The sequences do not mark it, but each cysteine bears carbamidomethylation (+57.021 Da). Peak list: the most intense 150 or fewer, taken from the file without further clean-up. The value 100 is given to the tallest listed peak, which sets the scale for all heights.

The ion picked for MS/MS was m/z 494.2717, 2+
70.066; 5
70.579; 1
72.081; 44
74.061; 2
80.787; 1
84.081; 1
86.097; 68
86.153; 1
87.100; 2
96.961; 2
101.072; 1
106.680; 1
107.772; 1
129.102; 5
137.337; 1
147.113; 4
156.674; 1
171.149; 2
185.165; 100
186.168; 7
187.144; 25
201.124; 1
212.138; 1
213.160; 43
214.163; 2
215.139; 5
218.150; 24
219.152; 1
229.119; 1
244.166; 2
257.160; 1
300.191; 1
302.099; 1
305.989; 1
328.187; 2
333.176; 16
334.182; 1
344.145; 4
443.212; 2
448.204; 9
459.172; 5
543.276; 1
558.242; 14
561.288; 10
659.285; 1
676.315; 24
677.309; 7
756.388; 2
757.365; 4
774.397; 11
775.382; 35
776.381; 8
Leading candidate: LVVN[Deamidated]IDN[Deamidated]AK
Confidence: very high, 99%
PTMs: deamidation on N4 and deamidation on N7; Chemical formula: C43H74N10O16; Calculated mass: 986.5284 Da; Bonds covered: 7 of 8; Protein: Keratin, type I cuticular Ha4 (KRT34, O76011); Position in protein: 127-135; Organism: Homo sapiens; Neutral mass: 986.529 Da
Peak labels: 147.113 y1, 218.150 y2, 333.176 y3, 448.204 y4, 561.288 y5, 676.315 y6, 775.382 y7, 213.160 b2, 129.102 y1-18, 201.124 y2-17, 543.276 y5-18, 659.285 y6-17, 757.365 y7-18, 185.165 a2, 229.119 N[Deamidated]I internal, 302.099 DN[Deamidated]A internal, 328.187 VN[Deamidated]I internal, 344.145 N[Deamidated]ID internal, 443.212 VN[Deamidated]ID internal, 459.172 N[Deamidated]IDN[Deamidated] internal, 72.081 imm V, 84.081 imm K-17, 86.097 imm L/I, 87.100 imm L/I M+1, 186.168 a2 M+1, 214.163 b2 M+1, 219.152 y2 M+1, 334.182 y3 M+1, 776.381 y7 M+1

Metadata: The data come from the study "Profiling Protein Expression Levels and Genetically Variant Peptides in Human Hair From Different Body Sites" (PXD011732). Organism of origin: Homo sapiens. Digested with trypsin. Spectra from Q Exactive, fragmentation method HCD.